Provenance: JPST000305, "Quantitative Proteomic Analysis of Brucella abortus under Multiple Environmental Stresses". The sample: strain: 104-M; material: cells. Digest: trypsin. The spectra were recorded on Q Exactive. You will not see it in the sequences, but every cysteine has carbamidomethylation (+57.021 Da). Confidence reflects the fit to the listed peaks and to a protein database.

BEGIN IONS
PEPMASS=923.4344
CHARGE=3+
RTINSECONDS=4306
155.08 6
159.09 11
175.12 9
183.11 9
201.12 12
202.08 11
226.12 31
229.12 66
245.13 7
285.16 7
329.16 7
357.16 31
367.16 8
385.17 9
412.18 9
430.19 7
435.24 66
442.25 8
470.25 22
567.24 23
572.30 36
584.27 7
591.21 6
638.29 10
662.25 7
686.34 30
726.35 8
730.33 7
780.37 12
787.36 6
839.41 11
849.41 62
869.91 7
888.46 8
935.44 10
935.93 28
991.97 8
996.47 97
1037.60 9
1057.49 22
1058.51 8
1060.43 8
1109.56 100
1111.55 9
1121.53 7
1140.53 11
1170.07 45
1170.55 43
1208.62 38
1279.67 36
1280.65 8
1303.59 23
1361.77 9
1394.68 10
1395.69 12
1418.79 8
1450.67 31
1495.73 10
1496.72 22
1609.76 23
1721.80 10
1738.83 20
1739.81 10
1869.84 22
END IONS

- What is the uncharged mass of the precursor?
  Taking the proton mass 1.00728 off the m/z and then multiplying by 3 gives 2767.281 Da.

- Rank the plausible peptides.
  IDSNPGAMLMENTDAVLFYNHPYR
Confidence: 99%

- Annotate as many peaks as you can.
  {"155.08": "int. PG", "175.12": "y1", "201.12": "a2", "202.08": "int. SN", "226.12": "int. PGA", "229.12": "b2", "245.13": "int. ML", "357.16": "int. PGAM", "412.18": "b4-18", "430.19": "b4", "435.24": "y3", "470.25": "int. PGAML", "567.24": "b6-17", "572.30": "y4", "584.27": "b6", "638.29": "b7-17", "686.34": "y5", "849.41": "y6", "869.91": "y14(2+)", "935.44": "y15(2+)", "991.97": "y16(2+)", "996.47": "y7", "1057.49": "y17(2+)", "1109.56": "y8", "1121.53": "y19(2+)", "1170.07": "y20(2+)", "1208.62": "y9", "1279.67": "y10", "1394.68": "y11", "1395.69": "y11 13C", "1495.73": "y12", "1609.76": "y13", "1721.80": "y14-17", "1738.83": "y14", "1869.84": "y15"}